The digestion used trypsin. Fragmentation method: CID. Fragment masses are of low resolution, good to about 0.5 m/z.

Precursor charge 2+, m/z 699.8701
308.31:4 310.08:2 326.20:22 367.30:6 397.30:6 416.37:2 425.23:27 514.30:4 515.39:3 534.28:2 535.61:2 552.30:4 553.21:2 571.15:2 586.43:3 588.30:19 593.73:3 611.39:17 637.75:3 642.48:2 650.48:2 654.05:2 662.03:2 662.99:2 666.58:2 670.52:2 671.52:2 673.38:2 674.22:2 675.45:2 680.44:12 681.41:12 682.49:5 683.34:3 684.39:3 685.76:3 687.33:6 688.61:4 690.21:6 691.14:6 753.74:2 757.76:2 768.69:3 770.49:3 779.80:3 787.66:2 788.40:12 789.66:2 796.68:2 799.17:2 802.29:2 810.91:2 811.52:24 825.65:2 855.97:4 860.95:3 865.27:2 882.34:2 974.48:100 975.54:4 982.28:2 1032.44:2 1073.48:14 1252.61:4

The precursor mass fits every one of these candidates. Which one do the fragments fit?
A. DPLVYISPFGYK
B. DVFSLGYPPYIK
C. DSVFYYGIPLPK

Answer: A (DPLVYISPFGYK). Series b and y, matched ions: 15 for A, 2 for B and 3 for C.

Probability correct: 99%
Explained peaks: 326.20 (b3+); 367.30 (y3+); 425.23 (b4+); 514.30 (y4+); 588.30 (b5+); 611.39 (y5+); 642.48 (y11++); 680.44 (y6-H2O+); 770.49 (b7-H2O+); 788.40 (b7+); 811.52 (y7+); 974.48 (y8+); 975.54 (y8+ 13C); 1073.48 (y9+); 1252.61 (b11+)